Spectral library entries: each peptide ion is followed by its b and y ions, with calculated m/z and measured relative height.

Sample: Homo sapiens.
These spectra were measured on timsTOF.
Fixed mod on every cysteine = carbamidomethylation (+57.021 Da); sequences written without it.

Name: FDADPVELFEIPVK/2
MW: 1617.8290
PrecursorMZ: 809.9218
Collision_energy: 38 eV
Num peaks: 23
246.181 373 y2
263.103 218 b2
334.140 804 b3
343.234 484 y3
449.167 999 b4
456.318 879 y4
546.219 204 b5
585.361 706 y5
645.288 280 b6
732.429 417 y6
774.330 928 b7
845.513 173 y7
887.415 226 b8
974.556 364 y8
1034.483 164 b9
1073.624 120 y9
1163.526 413 b10
1170.677 244 y10
1276.610 209 b11
1285.704 409 y11
1356.741 186 y12
1373.662 426 b12
1472.731 191 b13

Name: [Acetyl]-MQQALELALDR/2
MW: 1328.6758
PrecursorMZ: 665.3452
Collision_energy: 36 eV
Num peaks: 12
302.117 607 b2
403.230 295 y3
430.175 818 b3
474.267 568 y4
501.213 250 b4
587.351 358 y5
716.394 999 y6
743.339 204 b6
829.478 607 y7
900.515 676 y8
1028.573 278 y9
1156.632 261 y10

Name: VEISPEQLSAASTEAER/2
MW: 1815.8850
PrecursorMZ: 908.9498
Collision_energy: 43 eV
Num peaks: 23
229.118 386 b2
342.202 737 b3
375.199 705 y3
429.234 371 b4
504.241 679 y4
526.287 360 b5
605.289 598 y5
655.330 304 b6
692.321 999 y6
763.358 227 y7
783.388 299 b7
834.395 505 y8
896.472 309 b8
921.427 623 y9
983.504 417 b9
1034.511 278 y10
1125.579 273 b11
1162.570 216 y11
1291.612 258 y12
1313.658 175 b13
1388.665 258 y13
1475.697 397 y14
1588.781 237 y15

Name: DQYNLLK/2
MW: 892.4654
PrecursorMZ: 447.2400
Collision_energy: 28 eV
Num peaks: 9
244.093 198 b2
260.197 224 y2
373.281 219 y3
407.156 251 b3
487.324 691 y4
521.199 189 b4
634.283 162 b5
650.387 999 y5
778.446 105 y6

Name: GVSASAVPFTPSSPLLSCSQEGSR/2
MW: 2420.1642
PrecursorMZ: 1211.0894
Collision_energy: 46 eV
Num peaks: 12
262.151 794 y2
319.172 737 y3
473.235 647 b6
572.304 999 b7
669.357 352 b8
816.425 483 b9
910.368 663 y8
917.473 303 b10
1188.589 524 b13
1233.589 287 y11
1504.706 786 y14
1511.810 475 b16

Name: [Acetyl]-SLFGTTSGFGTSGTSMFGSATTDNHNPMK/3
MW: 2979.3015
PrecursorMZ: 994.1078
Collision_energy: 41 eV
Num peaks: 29
278.153 509 y2
375.206 484 y3
390.202 434 b3
447.224 302 b4
548.271 691 b5
649.319 496 b6
710.320 521 y13++
736.351 434 b7
775.840 245 y14++
855.378 390 y7
869.880 616 y16++
898.391 534 y17++
940.441 201 b9
941.907 496 y18++
956.425 314 y8
992.430 446 y19++
997.463 276 b10
1020.941 434 y20++
1057.473 521 y9
1094.475 999 y21++
1122.986 603 y22++
1128.510 434 y10
1166.502 421 y23++
1215.542 189 y11
1217.026 672 y24++
1267.550 559 y25++
1296.060 993 y26++
1369.595 421 y27++
1419.632 327 y13

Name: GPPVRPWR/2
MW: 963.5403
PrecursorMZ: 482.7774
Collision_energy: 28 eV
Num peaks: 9
252.134 941 b3
351.203 663 b4
458.251 999 y3
507.304 672 b5
604.357 394 b6
614.352 586 y4
713.421 874 y5
790.436 922 b7
810.473 864 y6

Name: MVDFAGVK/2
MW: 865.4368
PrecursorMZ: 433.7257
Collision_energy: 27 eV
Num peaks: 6
303.203 91 y3
346.143 131 b3
374.240 202 y4
521.308 185 y5
636.335 513 y6
735.404 999 y7